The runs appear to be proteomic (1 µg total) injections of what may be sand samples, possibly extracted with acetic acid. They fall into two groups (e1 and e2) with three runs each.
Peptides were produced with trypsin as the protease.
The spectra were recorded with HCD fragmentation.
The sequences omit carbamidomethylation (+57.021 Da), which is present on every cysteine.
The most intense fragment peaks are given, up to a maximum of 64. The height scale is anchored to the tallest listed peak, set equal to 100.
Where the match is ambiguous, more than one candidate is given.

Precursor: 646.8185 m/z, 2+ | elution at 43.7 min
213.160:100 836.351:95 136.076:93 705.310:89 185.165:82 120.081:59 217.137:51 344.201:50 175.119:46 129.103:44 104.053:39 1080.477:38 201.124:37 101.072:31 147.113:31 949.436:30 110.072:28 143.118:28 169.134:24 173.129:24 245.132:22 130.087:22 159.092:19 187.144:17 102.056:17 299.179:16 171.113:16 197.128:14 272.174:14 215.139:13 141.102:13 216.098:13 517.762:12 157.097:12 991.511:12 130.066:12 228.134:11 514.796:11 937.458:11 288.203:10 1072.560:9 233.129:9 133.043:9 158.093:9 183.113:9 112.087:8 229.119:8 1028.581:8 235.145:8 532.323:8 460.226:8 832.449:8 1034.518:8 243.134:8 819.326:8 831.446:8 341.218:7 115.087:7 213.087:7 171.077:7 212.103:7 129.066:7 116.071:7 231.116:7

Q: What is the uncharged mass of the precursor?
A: 1291.622 Da. Working: subtract the proton mass 1.00728 from the m/z, then multiply by 2.

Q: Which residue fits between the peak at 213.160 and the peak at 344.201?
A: Observed 131.041, residue mass 131.040, matched to methionine (M).

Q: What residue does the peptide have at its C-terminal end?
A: Arginine, symbol R.

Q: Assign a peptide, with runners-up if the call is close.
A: LVMIMGGMNGNR 99%

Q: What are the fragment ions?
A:
104.053,imm(M)
112.087,imm(R-NH3)
158.093,y1-NH3
175.119,y1
185.165,a2
213.160,b2
344.201,b3
460.226,y4
705.310,y7
819.326,y8-NH3
836.351,y8
949.436,y9
1080.477,y10

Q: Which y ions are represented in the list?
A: y1, y4, y7, y8, y9 and y10.

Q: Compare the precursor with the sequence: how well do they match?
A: Calculation gives m/z 646.8172, hence an error of +2.0 ppm.

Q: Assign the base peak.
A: At m/z 213.160 the ion is b2, which denotes the first 2 residues (LV), charge 1+.

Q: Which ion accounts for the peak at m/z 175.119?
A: The ion y1 gives the peak at m/z 175.119; it corresponds to the last residue (R), charge 1+.